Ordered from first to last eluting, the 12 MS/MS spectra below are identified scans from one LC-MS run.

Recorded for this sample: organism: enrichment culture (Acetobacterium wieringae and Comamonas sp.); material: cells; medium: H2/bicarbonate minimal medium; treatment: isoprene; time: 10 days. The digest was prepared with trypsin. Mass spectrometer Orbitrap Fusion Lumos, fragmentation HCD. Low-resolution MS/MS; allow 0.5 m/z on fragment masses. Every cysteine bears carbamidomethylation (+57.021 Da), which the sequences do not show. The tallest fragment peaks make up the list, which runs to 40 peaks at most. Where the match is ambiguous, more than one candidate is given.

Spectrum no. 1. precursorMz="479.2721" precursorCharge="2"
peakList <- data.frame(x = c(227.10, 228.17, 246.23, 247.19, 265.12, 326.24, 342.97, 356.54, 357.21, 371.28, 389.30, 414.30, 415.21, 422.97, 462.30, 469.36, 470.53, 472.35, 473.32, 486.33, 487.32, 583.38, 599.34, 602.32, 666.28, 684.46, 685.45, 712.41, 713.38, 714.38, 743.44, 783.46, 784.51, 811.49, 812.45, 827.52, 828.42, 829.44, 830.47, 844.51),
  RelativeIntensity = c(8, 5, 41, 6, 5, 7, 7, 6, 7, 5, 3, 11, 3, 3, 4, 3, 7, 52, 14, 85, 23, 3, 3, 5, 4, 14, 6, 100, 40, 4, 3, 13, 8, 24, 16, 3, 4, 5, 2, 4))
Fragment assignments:
| m/z | ion |
|---|---|
| 246.23 | y2 +VK |
| 472.35 | y4 +PE |
| 743.44 | y6 +RD |
| 844.51 | y7 +T |
| 422.97 | y7^2 |
| 371.28 | b3 +LTR |
| 486.33 | b4 +D |
| 583.38 | b5 +P |
| 712.41 | b6 +E |
| 811.49 | b7 +V |
| 357.21 | y3-H2O |
| 827.52 | y7-NH3 |
| 469.36 | b4-NH3 |
| 684.46 | a6 |
| 783.46 | a7 |
| 473.32 | y4 13C |
| 487.32 | b4 13C |
| 713.38 | b6 13C |
| 812.45 | b7 13C |
Suggested sequence: LTRDPEVK
Certainty: 99%
Explained intensity: 80%
Observed mass: 956.530 Da
Order not shown by the fragments: none

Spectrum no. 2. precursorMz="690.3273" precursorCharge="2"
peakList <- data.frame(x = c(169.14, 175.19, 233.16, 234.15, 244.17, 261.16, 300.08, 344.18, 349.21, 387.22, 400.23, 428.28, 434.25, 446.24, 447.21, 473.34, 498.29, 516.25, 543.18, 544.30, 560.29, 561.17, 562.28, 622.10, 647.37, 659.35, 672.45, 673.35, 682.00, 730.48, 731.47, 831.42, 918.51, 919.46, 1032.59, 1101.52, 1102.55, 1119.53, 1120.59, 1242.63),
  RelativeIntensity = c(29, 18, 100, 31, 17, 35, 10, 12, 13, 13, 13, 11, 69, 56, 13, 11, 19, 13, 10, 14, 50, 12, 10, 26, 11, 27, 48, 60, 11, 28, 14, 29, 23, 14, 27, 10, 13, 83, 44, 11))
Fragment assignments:
| m/z | ion |
|---|---|
| 349.21 | y3 +DSK |
| 446.24 | y4 +P |
| 560.29 | y5 +N |
| 659.35 | y6 +V |
| 730.48 | y7 +A |
| 831.42 | y8 +T |
| 918.51 | y9 +S |
| 1032.59 | y10 +N |
| 1119.53 | y11 +S |
| 261.16 | b2 +M[+15.9949]I |
| 428.28 | y4-H2O |
| 543.18 | y5-NH3 |
| 1101.52 | y11-H2O |
| 1102.55 | y11-NH3 |
| 244.17 | b2-NH3 |
| 233.16 | a2 |
| 434.25 | a4 |
| 447.21 | y4 13C |
| 561.17 | y5 13C |
| 731.47 | y7 13C |
| 919.46 | y9 13C |
| 1120.59 | y11 13C |
Suggested sequence: M[+15.9949]ISNSTAVNPDSK
Certainty: 99%
Explained intensity: 66%
Observed mass: 1378.640 Da
Order not shown by the fragments: M1-I2, D11-K13

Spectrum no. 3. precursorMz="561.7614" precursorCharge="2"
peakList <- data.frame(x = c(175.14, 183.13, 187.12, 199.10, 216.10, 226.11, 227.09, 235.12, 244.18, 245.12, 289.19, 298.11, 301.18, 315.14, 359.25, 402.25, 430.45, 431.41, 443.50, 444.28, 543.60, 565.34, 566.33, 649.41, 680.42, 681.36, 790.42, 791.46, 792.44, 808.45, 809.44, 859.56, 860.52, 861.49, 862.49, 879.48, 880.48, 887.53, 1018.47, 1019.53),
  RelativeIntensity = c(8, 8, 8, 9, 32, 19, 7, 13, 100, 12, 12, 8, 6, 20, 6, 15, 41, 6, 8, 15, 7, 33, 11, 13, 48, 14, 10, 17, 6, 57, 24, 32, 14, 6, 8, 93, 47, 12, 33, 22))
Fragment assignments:
| m/z | ion |
|---|---|
| 175.14 | y1 +R |
| 289.19 | y2 +N |
| 402.25 | y3 +I |
| 565.34 | y4 +Y |
| 680.42 | y5 +D |
| 808.45 | y6 +Q |
| 879.48 | y7 +A |
| 244.18 | b2 +NE |
| 315.14 | b3 +A |
| 790.42 | y6-H2O |
| 791.46 | y6-NH3 |
| 862.49 | y7-NH3 |
| 226.11 | b2-H2O |
| 298.11 | b3-NH3 |
| 216.10 | a2 |
| 566.33 | y4 13C |
| 681.36 | y5 13C |
| 792.44 | y6-NH3 13C |
| 809.44 | y6 13C |
| 880.48 | y7 13C |
Suggested sequence: NEAQDYINR
Certainty: 99%
Explained intensity: 68%
Observed mass: 1121.508 Da
Order not shown by the fragments: N1-E2

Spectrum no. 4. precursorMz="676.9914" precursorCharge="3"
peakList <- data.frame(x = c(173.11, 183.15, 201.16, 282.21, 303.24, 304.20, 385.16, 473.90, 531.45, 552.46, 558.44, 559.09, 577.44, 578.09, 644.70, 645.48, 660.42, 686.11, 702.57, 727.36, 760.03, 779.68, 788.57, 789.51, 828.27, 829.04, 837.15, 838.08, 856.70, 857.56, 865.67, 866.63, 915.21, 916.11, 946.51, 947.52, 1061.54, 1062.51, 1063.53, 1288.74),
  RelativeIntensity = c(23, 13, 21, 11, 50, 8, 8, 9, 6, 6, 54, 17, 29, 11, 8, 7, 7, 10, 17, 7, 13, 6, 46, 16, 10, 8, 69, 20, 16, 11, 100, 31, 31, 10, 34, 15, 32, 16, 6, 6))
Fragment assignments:
| m/z | ion |
|---|---|
| 303.24 | y2 +QR |
| 660.42 | y5 +NKD |
| 946.51 | y9 |
| 473.90 | y9^2 |
| 1061.54 | y10 +D |
| 531.45 | y10^2 |
| 1288.74 | y12 +NI |
| 702.57 | y13^2 +D |
| 760.03 | y14^2 +D |
| 837.15 | y16^2 +PG |
| 558.44 | y16^3 |
| 865.67 | y17^2 +G |
| 577.44 | y17^3 |
| 915.21 | y18^2 +V |
| 201.16 | b2 +VT |
| 183.15 | b2-H2O |
| 282.21 | b3-H2O |
| 173.11 | a2 |
| 788.57 | y15^2 or y7 |
| 947.52 | y9 13C |
| 1062.51 | y10 13C |
Suggested sequence: VTVGPGDDNIDGTGANKDQR
Certainty: 99%
Explained intensity: 74%
Observed mass: 2027.952 Da
Order not shown by the fragments: V1-T2, P5-G6, N9-I10, G12-A15, N16-D18, Q19-R20

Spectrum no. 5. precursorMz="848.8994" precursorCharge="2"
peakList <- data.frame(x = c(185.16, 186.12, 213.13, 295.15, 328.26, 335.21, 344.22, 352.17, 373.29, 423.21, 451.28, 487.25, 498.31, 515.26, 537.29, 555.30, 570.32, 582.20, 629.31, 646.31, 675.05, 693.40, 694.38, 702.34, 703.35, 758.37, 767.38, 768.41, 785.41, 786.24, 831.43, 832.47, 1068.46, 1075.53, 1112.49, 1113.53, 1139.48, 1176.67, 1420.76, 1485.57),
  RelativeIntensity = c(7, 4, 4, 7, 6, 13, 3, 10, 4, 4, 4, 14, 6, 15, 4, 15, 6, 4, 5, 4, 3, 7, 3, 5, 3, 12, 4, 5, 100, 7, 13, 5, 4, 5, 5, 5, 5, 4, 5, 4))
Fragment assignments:
| m/z | ion |
|---|---|
| 537.29 | y4 |
| 693.40 | y6 +GV |
| 1139.48 | y10 |
| 570.32 | y10^2 |
| 213.13 | b2 +VI |
| 328.26 | b3 +D |
| 373.29 | y3-NH3 |
| 185.16 | a2 |
| 694.38 | y6 13C |
Suggested sequence: VIDETGEM[+15.9949]LGVM[+15.9949]NTR
Certainty: 90%
Explained intensity: 13%
Observed mass: 1695.784 Da
Order not shown by the fragments: V1-I2, E4-T5, G6-L9, G10-V11, M12-R15

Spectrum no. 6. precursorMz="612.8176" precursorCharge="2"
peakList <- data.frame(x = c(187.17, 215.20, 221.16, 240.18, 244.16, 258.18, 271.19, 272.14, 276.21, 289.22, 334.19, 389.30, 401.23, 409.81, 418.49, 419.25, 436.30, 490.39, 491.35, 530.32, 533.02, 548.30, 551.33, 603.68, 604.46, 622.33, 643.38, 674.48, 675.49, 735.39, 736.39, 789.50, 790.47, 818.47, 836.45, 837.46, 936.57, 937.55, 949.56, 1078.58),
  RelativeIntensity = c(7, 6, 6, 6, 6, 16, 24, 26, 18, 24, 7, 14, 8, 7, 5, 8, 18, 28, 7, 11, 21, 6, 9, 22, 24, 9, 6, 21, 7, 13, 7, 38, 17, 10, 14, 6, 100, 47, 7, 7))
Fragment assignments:
| m/z | ion |
|---|---|
| 276.21 | y2 +EK |
| 389.30 | y3 +L |
| 490.39 | y4 +T |
| 674.48 | y6 +AI |
| 789.50 | y7 +D |
| 936.57 | y8 +F |
| 533.02 | y9^2 +K |
| 289.22 | b2 +CK |
| 436.30 | b3 +F |
| 551.33 | b4 +D |
| 622.33 | b5 +A |
| 735.39 | b6 +I |
| 836.45 | b7 +T |
| 949.56 | b8 +L |
| 1078.58 | b9 +E |
| 258.18 | y2-H2O |
| 271.19 | b2-H2O |
| 272.14 | b2-NH3 |
| 419.25 | b3-NH3 |
| 818.47 | b7-H2O |
| 491.35 | y4 13C |
| 675.49 | y6 13C |
| 736.39 | b6 13C |
| 790.47 | y7 13C |
| 837.46 | b7 13C |
| 937.55 | y8 13C |
Suggested sequence: CKFDAITLEK
Certainty: 99%
Explained intensity: 80%
Observed mass: 1223.621 Da
Order not shown by the fragments: none

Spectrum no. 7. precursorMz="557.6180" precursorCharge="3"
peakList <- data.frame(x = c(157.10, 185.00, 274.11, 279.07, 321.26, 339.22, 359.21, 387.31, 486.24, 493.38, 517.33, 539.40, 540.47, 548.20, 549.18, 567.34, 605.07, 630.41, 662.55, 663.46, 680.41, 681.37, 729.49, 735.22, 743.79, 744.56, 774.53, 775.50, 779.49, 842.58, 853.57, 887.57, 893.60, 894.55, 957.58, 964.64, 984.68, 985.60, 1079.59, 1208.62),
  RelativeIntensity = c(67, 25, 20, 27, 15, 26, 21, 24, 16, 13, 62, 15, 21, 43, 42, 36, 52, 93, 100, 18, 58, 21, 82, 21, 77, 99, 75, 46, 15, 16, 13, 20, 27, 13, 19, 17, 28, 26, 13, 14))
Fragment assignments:
| m/z | ion |
|---|---|
| 567.34 | y4 |
| 680.41 | y5 +L |
| 779.49 | y6 +V |
| 893.60 | y7 +N |
| 964.64 | y8 +A |
| 1079.59 | y9 +D |
| 540.47 | y9^2 |
| 1208.62 | y10 +E |
| 605.07 | y10^2 |
| 662.55 | y11^2 +D |
| 743.79 | y12^2 +Y |
| 185.00 | b2 +AL |
| 157.10 | a2 |
| 681.37 | y5 13C |
| 894.55 | y7 13C |
Suggested sequence: ALYDEDANVLTYRK
Certainty: 99%
Explained intensity: 39%
Observed mass: 1669.832 Da
Order not shown by the fragments: A1-L2, T11-K14

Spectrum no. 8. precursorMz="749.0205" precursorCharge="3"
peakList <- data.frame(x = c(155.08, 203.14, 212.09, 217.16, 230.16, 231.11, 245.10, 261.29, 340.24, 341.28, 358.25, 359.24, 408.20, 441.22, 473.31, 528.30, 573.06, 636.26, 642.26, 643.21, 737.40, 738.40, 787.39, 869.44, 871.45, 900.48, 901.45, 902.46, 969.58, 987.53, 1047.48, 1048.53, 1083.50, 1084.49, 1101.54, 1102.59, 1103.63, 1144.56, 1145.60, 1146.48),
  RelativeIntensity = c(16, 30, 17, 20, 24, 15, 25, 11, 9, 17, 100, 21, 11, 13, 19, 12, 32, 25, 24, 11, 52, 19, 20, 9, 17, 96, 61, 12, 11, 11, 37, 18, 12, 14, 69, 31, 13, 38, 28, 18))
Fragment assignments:
| m/z | ion |
|---|---|
| 261.29 | y2 +NK |
| 358.25 | y3 +P |
| 473.31 | y4 +D |
| 636.26 | y5 +Y |
| 737.40 | y6 +T |
| 1047.48 | y8 +FY |
| 1144.56 | y9 +P |
| 573.06 | y9^2 |
| 987.53 | b9 |
| 1101.54 | b10 +N |
| 340.24 | y3-H2O |
| 341.28 | y3-NH3 |
| 1083.50 | b10-H2O |
| 1084.49 | b10-NH3 |
| 203.14 | a2 |
| 900.48 | y7 or b8 |
| 359.24 | y3 13C |
| 738.40 | y6 13C |
| 1048.53 | y8 13C |
| 1102.59 | b10 13C |
| 1145.60 | y9 13C |
Suggested sequence: VMTKPIDDSNPFYTYDPNK
Certainty: 99%
Explained intensity: 66%
Observed mass: 2244.040 Da
Order not shown by the fragments: V1-S9, F12-Y13, N18-K19

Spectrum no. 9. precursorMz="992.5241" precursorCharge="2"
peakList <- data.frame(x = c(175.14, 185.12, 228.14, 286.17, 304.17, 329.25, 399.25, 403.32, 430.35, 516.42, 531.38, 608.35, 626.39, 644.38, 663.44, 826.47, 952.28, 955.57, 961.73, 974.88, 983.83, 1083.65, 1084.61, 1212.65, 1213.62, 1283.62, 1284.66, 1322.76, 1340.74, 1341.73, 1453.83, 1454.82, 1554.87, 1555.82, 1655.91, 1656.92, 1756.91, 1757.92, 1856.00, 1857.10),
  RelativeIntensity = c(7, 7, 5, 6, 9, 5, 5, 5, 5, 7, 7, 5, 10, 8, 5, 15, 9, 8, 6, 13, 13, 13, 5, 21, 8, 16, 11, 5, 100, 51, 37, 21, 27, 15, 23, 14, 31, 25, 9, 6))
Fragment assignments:
| m/z | ion |
|---|---|
| 175.14 | y1 +R |
| 304.17 | y2 +E |
| 403.32 | y3 +V |
| 516.42 | y4 +L |
| 663.44 | y5 +F |
| 826.47 | y6 +Y |
| 955.57 | y7 +E |
| 1083.65 | y8 +Q |
| 1212.65 | y9 +E |
| 1283.62 | y10 +A |
| 1340.74 | y11 +G |
| 1453.83 | y12 +I |
| 1554.87 | y13 +T |
| 1655.91 | y14 +T |
| 1756.91 | y15 +T |
| 1856.00 | y16 +V |
| 228.14 | b2 +KV |
| 329.25 | b3 +T |
| 430.35 | b4 +T |
| 531.38 | b5 +T |
| 644.38 | b6 +I |
| 286.17 | y2-H2O |
| 1322.76 | y11-H2O |
| 626.39 | b6-H2O |
| 983.83 | precursor-H2O^2 |
| 1084.61 | y8 13C |
| 1213.62 | y9 13C |
| 1284.66 | y10 13C |
| 1341.73 | y11 13C |
| 1454.82 | y12 13C |
| 1555.82 | y13 13C |
| 1656.92 | y14 13C |
| 1757.92 | y15 13C |
| 1857.10 | y16 13C |
Suggested sequence: KVTTTIGAEQEYFLVER
Certainty: 99%
Explained intensity: 92%
Observed mass: 1983.034 Da
Order not shown by the fragments: none

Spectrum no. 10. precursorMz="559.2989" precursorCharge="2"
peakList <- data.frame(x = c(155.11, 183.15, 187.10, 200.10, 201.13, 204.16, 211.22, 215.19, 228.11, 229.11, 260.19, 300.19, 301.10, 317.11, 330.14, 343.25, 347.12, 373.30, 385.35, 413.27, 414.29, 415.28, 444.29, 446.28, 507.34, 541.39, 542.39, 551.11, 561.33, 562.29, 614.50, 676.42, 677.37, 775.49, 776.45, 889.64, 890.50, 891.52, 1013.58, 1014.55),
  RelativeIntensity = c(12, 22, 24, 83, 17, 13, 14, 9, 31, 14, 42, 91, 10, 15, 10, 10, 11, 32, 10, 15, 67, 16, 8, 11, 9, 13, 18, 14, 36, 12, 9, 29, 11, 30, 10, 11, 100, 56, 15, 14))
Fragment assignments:
| m/z | ion |
|---|---|
| 204.16 | y2 +GK |
| 317.11 | y3 +L |
| 414.29 | y4 +P |
| 561.33 | y5 +F |
| 676.42 | y6 +D |
| 775.49 | y7 +V |
| 890.50 | y8 +D |
| 228.11 | b2 +NL |
| 343.25 | b3 +D |
| 187.10 | y2-NH3 |
| 300.19 | y3-NH3 |
| 211.22 | b2-NH3 |
| 200.10 | a2 |
| 415.28 | y4 13C |
| 562.29 | y5 13C |
| 677.37 | y6 13C |
| 776.45 | y7 13C |
| 891.52 | y8 13C |
Suggested sequence: NLDVDFPLGK
Certainty: 99%
Explained intensity: 67%
Observed mass: 1116.583 Da
Order not shown by the fragments: N1-L2, G9-K10

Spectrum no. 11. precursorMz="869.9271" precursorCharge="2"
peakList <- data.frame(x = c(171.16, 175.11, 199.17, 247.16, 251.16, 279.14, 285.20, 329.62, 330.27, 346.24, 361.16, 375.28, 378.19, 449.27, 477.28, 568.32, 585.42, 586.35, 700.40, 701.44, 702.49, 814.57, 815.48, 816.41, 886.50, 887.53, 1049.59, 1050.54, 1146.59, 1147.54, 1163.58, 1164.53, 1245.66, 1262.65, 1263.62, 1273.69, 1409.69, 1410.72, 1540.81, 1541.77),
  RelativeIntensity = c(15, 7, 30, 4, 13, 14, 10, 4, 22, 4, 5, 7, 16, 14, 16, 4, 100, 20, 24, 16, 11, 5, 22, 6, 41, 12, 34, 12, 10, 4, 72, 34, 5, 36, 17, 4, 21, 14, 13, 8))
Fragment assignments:
| m/z | ion |
|---|---|
| 175.11 | y1 +R |
| 375.28 | y3 +AE |
| 585.42 | y5 +PI |
| 700.40 | y6 +D |
| 815.48 | y7 +D |
| 886.50 | y8 +A |
| 1049.59 | y9 +Y |
| 1163.58 | y10 +N |
| 1262.65 | y11 +V |
| 1409.69 | y12 +F |
| 1540.81 | y13 +M |
| 199.17 | b2 +VV |
| 330.27 | b3 +M |
| 477.28 | b4 +F |
| 568.32 | y5-NH3 |
| 1146.59 | y10-NH3 |
| 1245.66 | y11-NH3 |
| 171.16 | a2 |
| 449.27 | a4 |
| 586.35 | y5 13C |
| 816.41 | y7 13C |
| 887.53 | y8 13C |
| 1050.54 | y9 13C |
| 1147.54 | y10-NH3 13C |
| 1164.53 | y10 13C |
| 1263.62 | y11 13C |
| 1410.72 | y12 13C |
| 1541.77 | y13 13C |
Suggested sequence: VVMFVNYADDPIAER
Certainty: 99%
Explained intensity: 86%
Observed mass: 1737.840 Da
Order not shown by the fragments: P11-I12, A13-E14

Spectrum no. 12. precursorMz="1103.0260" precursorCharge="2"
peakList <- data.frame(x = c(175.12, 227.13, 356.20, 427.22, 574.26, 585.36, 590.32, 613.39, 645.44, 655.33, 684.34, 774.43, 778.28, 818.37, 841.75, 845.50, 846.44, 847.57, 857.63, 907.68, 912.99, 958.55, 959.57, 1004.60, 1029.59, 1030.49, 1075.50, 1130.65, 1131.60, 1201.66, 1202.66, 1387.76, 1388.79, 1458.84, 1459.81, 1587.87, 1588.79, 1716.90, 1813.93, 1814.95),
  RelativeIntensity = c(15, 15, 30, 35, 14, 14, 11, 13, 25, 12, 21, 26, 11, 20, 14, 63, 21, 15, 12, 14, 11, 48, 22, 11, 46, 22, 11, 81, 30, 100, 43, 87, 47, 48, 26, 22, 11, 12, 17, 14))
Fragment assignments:
| m/z | ion |
|---|---|
| 175.12 | y1 +R |
| 574.26 | y5 |
| 645.44 | y6 +A |
| 774.43 | y7 +E |
| 845.50 | y8 +A |
| 958.55 | y9 +I |
| 1029.59 | y10 +A |
| 1130.65 | y11 +T |
| 1201.66 | y12 +A |
| 1387.76 | y13 +W |
| 1458.84 | y14 +A |
| 1587.87 | y15 +E |
| 1716.90 | y16 +E |
| 1813.93 | y17 +P |
| 907.68 | y17^2 |
| 818.37 | b7 |
| 1004.60 | b8 +W |
| 1075.50 | b9 +A |
| 590.32 | a5 |
| 846.44 | y8 13C |
| 959.57 | y9 13C |
| 1030.49 | y10 13C |
| 1131.60 | y11 13C |
| 1202.66 | y12 13C |
| 1388.79 | y13 13C |
| 1459.81 | y14 13C |
| 1588.79 | y15 13C |
| 1814.95 | y17 13C |
Suggested sequence: LDYPEEAWATAIAEANAVDR
Certainty: 99%
Explained intensity: 82%
Observed mass: 2204.037 Da
Order not shown by the fragments: L1-Y3, N16-D19